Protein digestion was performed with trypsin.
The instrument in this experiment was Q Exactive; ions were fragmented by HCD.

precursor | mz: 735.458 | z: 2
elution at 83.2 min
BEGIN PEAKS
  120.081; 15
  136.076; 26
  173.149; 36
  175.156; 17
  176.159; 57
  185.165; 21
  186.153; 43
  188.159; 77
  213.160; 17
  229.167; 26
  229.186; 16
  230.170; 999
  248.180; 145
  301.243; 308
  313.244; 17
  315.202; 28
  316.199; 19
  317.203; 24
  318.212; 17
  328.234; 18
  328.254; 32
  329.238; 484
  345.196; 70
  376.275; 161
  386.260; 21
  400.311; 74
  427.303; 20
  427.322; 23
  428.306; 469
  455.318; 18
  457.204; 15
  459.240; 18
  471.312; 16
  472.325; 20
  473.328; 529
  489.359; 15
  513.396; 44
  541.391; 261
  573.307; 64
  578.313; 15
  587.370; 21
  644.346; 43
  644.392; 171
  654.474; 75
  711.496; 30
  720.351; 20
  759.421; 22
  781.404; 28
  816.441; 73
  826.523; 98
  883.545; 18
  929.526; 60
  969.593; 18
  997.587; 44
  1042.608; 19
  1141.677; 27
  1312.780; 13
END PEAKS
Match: [+229.1629]-VVILGDGNPK[+229.1629], low; [+229.1629]-VIVLGDGNPK[+229.1629], very low
Explained peaks for the first candidate: 185.165 is int VI-CO, 213.160 is int VI, 230.170 is cleaved tag, 301.243 is a1, 329.238 is b1, 376.275 is y1, 400.311 is a2, 428.306 is b2, 455.318 is y2-H2O, 473.328 is y2, 513.396 is a3, 541.391 is b3, 587.370 is y3, 644.392 is y4, 654.474 is b4, 711.496 is b5, 759.421 is y5, 816.441 is y6, 826.523 is b6, 883.545 is b7, 929.526 is y7, 969.593 is a8, 997.587 is b8, 1042.608 is y8, 1141.677 is y9